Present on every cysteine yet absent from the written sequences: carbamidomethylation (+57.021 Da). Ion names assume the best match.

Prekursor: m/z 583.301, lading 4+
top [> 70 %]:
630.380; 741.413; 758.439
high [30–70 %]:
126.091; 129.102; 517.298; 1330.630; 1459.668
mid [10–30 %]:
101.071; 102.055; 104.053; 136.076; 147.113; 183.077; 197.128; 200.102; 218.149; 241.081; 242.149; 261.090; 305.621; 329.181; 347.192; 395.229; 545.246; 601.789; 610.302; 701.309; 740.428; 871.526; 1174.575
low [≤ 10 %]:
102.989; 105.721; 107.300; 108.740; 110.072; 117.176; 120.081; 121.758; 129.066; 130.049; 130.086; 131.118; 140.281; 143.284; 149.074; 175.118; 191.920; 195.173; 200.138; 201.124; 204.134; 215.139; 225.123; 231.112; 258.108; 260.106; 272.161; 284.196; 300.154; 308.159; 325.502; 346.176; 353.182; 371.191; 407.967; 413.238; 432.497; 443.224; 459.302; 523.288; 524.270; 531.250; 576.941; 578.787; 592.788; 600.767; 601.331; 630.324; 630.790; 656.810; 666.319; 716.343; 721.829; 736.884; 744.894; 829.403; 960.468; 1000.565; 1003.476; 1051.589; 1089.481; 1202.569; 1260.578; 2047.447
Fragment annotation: {"147.113": "y1 +K", "218.149": "y2 +A", "347.192": "y3 +E", "517.298": "y4 +K[Acetyl]", "630.380": "y5 +L", "758.439": "y6 +Q", "871.526": "y7 +I", "1000.565": "y8 +E", "200.102": "b2 +AQ", "443.224": "b4 +KD", "701.309": "b6 +EE", "829.403": "b7 +K", "1089.481": "b9 +ME", "545.246": "b9²⁺", "1202.569": "b10 +I", "601.789": "b10²⁺", "1330.630": "b11 +Q", "1459.668": "b12 +E", "129.102": "y1-H2O", "130.086": "y1-NH3", "200.138": "y2-H2O", "201.124": "y2-NH3", "329.181": "y3-H2O", "740.428": "y6-H2O", "741.413": "y6-NH3", "183.077": "b2-NH3", "592.788": "b10-H2O²⁺", "656.810": "b11-H2O²⁺", "721.829": "b12-NH3²⁺", "1174.575": "a10", "242.149": "IQ internal", "258.108": "QE internal", "261.090": "ME internal", "272.161": "K[Acetyl]E-CO internal", "284.196": "LK[Acetyl] internal", "300.154": "K[Acetyl]E internal", "353.182": "EIQ-H2O internal", "371.191": "EIQ internal", "395.229": "LK[Acetyl]E-H2O internal", "413.238": "LK[Acetyl]E internal", "101.071": "immonium Q", "102.055": "immonium E", "104.053": "immonium M", "126.091": "immonium K(ac)-NH3"}
Possible peptides:
1) AQKDEEKMEIQEIQLK[Acetyl]EAK (confident, 99%)
PTMs: acetylation on K16 | Calculated monoisotopic mass: 2329.1835 Da | Backbone bonds with an ion: 14 of 18 | Source protein: Tropomyosin alpha-1 chain (Tpm1, P58771) | Position in protein: 134-152 | Stretches of unproven order: A1-Q2, K3-D4, M8-E9

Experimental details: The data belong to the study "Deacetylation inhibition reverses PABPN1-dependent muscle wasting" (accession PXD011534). This sample is of Mus musculus origin. Sample conditions: genotype: PABPN1 knockdown (shRNA); extract: acetyl-lysine peptide enrichment. The digesting enzyme was trypsin. Data acquired on Q Exactive.